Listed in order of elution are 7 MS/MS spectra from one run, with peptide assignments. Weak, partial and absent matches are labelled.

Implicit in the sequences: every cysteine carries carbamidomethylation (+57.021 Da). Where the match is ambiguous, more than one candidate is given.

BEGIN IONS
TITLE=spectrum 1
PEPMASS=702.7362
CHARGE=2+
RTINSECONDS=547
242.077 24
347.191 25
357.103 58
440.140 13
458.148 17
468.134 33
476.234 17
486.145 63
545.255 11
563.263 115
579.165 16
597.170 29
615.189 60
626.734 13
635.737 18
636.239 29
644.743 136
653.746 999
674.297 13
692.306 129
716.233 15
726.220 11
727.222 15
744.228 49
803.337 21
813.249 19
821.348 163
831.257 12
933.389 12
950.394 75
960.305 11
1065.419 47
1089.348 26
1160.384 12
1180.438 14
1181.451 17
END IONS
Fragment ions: 653.746 prec-H3PO4++; 821.348 y7; 692.306 y6; 563.263 y5; 950.394 y8; 486.145 b5-H3PO4; 615.189 b6-H3PO4; 357.103 b4-H3PO4; 744.228 b7-H3PO4; 1065.419 y9; 1089.348 b10-H3PO4; 347.191 y3; 242.077 b3-H3PO4; 803.337 y7-H2O; 476.234 y4; 1181.451 y10 isotope; 1180.438 y10; 674.297 y6-H2O; 1160.384 b11-H3PO4; 831.257 b8-H3PO4; 545.255 y5-H2O; 960.305 b9-H3PO4
Likeliest peptide: GS[+79.9663]DDEEESEEAK
Certainty: 99%
Runners-up: -
Elemental formula: C50H78N13O32P
Calculated monoisotopic mass: 1403.4613 Da
Bonds covered: 8 of 11
Protein's organism: Homo sapiens

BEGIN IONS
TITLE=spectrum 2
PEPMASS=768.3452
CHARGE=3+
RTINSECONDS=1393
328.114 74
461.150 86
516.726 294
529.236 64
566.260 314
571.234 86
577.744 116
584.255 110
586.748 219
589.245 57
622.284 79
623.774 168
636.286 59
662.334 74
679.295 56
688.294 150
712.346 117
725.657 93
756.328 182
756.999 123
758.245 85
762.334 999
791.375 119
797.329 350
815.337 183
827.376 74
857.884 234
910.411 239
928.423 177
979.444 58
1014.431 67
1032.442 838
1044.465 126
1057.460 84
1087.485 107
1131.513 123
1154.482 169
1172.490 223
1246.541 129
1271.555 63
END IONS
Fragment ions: 762.334 prec-H2O+++; 1032.442 y9; 797.329 b7-H2O; 566.260 y10++; 516.726 y9++; 910.411 b8-H2O; 857.884 y15++; 1172.490 b10; 586.748 b10++; 815.337 b7; 928.423 b8; 1154.482 b10-H2O; 623.774 y11++; 688.294 y12++; 1246.541 y11; 1131.513 y10; 791.375 y6; 577.744 b10-H2O++; 584.255 int. PEIED; 1087.485 y19++; 461.150 b4; 571.234 b5-H2O; 1057.460 b9; 328.114 b3-H2O; 662.334 y5; 1014.431 y9-H2O; 529.236 b9++; 1271.555 b11; 636.286 b11++; 979.444 y17++; 589.245 b5; 679.295 y12-H2O++
Likeliest peptide: ESEDKPEIEDVGS[-18.0106]DEEEEKK
Certainty: 70%
Runners-up: ESEDKPEIEDVGSD[-18.0106]EEEEKK (prob. 15%)
Same sequence; the site is what is uncertain.
Protein's organism: Homo sapiens

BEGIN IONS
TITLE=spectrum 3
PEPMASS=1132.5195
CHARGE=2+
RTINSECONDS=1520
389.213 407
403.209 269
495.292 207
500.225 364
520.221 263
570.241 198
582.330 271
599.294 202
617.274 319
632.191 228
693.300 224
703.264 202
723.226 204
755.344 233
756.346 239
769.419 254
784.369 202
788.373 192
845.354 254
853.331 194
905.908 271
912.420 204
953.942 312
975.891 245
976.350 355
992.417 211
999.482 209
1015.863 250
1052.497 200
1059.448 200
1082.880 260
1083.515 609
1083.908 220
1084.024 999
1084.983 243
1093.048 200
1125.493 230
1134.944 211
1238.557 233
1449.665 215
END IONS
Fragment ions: 1084.024 prec-H3PO4++ isotope; 1083.515 prec-H3PO4++; 500.225 b4; 755.344 b7-H3PO4; 495.292 y5; 599.294 b5; 784.369 y17-H3PO4++; 1059.448 b21++; 853.331 b7
Likeliest peptide: MRPDVSS[+79.9663]PPSSSSTATTGPPPK
Certainty: 45%
Runners-up: MRPDVS[+79.9663]SPPSSSSTATTGPPPK (prob. 10%)
Same sequence; the site is what is uncertain.

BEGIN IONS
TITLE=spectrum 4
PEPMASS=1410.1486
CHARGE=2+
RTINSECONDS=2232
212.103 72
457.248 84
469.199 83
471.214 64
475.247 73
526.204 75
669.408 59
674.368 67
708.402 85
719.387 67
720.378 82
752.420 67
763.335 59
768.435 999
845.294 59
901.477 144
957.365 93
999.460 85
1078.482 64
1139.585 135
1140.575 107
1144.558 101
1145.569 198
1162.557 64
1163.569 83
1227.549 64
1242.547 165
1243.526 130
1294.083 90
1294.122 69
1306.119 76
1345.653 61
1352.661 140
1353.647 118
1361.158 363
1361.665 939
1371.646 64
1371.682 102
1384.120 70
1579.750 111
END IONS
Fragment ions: 768.435 y8; 1361.665 prec-H3PO4++ isotope; 1361.158 prec-H3PO4++; 1242.547 b10; 901.477 b8-H3PO4; 1139.585 y11; 1144.558 b10-H3PO4; 999.460 b8; 457.248 y5; 469.199 int. PDQQ; 212.103 int. GGP; 719.387 b6
Likeliest peptide: YLQTGRLS[+79.9663]QDPEPDQQDPTLGGPAR
Certainty: 85%
Runners-up: YLQT[+79.9663]GRLSQDPEPDQQDPTLGGPAR (prob. 5%)
Same sequence; the site is what is uncertain.
Elemental formula: C116H184N35O45P
Calculated monoisotopic mass: 2818.2923 Da
Bonds covered: 6 of 24
Protein's organism: Homo sapiens

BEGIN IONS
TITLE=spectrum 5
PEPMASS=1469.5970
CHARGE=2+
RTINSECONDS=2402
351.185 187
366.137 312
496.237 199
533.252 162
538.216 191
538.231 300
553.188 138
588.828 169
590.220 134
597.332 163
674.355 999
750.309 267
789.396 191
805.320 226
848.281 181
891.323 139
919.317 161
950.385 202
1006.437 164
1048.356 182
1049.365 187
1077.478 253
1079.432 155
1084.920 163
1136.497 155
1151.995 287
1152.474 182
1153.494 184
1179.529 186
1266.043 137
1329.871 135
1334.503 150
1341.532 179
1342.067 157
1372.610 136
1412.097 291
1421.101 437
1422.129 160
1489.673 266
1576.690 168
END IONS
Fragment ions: 674.355 y7; 538.231 b6-H3PO4; 1151.995 y23++; 750.309 b8-H3PO4; 1489.673 y15; 1077.478 y11; 950.385 b10-H3PO4; 789.396 y8; 1049.365 b10 isotope; 1048.356 b10; 848.281 b8; 1576.690 y16; 1006.437 y10; 919.317 b9; 1079.432 b11-H3PO4; 891.323 a9
Likeliest peptide: AGEPNS[+79.9663]PDAEEANSPDVTAGCDPAGVHPP
Certainty: 90%
Runners-up: -
Elemental formula: C117H177N34O51PS
Calculated monoisotopic mass: 2937.1760 Da
Bonds covered: 10 of 28
Protein's organism: Homo sapiens

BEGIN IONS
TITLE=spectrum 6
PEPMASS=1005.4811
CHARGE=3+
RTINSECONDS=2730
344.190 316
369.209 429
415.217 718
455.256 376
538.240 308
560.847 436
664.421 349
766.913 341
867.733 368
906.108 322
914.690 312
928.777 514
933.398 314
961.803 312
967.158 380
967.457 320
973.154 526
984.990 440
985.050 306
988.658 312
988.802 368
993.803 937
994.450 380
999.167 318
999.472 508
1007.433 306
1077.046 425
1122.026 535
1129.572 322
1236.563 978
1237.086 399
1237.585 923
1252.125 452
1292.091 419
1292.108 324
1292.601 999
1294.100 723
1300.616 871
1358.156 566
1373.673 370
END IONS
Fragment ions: 1292.601 y23-NH3++ isotope; 1236.563 y22++; 1300.616 y23++; 415.217 b4; 928.777 y25+++; 999.472 prec-H2O+++; 984.990 y17++; 1292.091 y23-NH3++; 455.256 y4
Likeliest peptide: ETAIQTEDSAISES[+79.9663]PEEPLPNLKPKPN
Certainty: 25%
Runners-up: ETAIQTEDSAIS[+79.9663]ESPEEPLPNLKPKPN (prob. 5%)
Same sequence; the site is what is uncertain.

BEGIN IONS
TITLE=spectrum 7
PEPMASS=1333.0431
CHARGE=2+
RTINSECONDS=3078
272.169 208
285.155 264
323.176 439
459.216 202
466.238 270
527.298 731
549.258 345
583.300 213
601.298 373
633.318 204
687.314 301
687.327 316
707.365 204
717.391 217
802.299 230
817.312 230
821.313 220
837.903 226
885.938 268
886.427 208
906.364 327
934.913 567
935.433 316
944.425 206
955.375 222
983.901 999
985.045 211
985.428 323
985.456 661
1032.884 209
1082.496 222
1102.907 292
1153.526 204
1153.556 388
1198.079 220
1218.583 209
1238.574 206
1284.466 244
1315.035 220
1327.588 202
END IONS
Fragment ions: 983.901 y18-H3PO4++; 527.298 y5; 985.456 y9; 1153.556 y11-H3PO4; 601.298 b6; 687.327 y6; 583.300 b6-H2O; 1032.884 y18++; 272.169 y2
Likeliest peptide: SMVSPVPS[+79.9663]PTGT[+79.9663]IS[+79.9663]VPNSCPASPR
Certainty: 30%
Runners-up: SMVSPVPS[+79.9663]PT[+79.9663]GTIS[+79.9663]VPNSCPASPR (prob. 30%); SMVS[+79.9663]PVPS[+79.9663]PTGTIS[+79.9663]VPNSCPASPR (prob. 5%); S[+79.9663]MVSPVPS[+79.9663]PTGTIS[+79.9663]VPNSCPASPR (prob. 5%)
Same sequence; the site is what is uncertain.

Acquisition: The sample originates from Homo sapiens. Proteogenomic study of adenocarcinoma of the esophagogastric junction (AEG), profiling the proteome and phosphoproteome of tumor tissues and paired normal adjacent tissues from 103 untreated patients. Tumor versus normal differences and proteomic subtypes of tumors were examined. Tissue ground in liquid nitrogen, Triton X-100 lysis, TCA precipitation, trypsin digestion; IMAC phosphopeptide enrichment for phosphoproteome; nanoElute nanoLC on 25 cm C18 column, timsTOF Pro in PASEF mode. Protease for the digest: trypsin.